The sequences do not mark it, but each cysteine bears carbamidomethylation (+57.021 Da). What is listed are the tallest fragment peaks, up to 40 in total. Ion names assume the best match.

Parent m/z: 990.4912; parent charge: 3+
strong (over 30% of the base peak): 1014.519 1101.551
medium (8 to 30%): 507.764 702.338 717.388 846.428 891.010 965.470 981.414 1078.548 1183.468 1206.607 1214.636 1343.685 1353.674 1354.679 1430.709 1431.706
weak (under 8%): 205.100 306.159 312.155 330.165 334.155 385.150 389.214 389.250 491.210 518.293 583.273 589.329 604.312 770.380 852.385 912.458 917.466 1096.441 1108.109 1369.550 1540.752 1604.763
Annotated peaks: 1014.519 (y9); 1101.551 (y10); 1206.607 (b11); 1214.636 (y11); 1354.679 (b12 iso1); 1353.674 (b12); 1078.548 (b10); 1431.706 (y13 iso1); 1430.709 (y13); 846.428 (y7); 507.764 (y9++); 1343.685 (y12); 717.388 (y6); 965.470 (b9); 917.466 (y8); 389.250 (y3); 589.329 (y5); 518.293 (y4); 330.165 (int SEL); 852.385 (b8); 334.155 (int FW); 389.214 (int LQF); 306.159 (int FW-CO); 312.155 (int SEL-H2O); 770.380 (b13++)
Best hit: LAEADQSHLLQFWSELSPAEQAELTR - high
Theoretical neutral mass: 2968.4567 Da
Mass error: -1.6 ppm
Matched intensity: 78%
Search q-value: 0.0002
Protein's organism: Sparus aurata
Residues the ladder does not order: L1-H8, L24-R26
Likely interfering peptide: FKEPPAFGPMCDLLWSDPGEDYGSEK/3 at m/z 991.44, with 583.273 (y5); 981.414 (y9); 1096.441 (y10); 1183.468 (y11); 1369.550 (y12)

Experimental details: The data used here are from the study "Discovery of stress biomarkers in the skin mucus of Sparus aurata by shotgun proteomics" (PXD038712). Species: Sparus aurata. The enzyme used for digestion was trypsin. Tandem mass spectra were obtained on Q Exactive.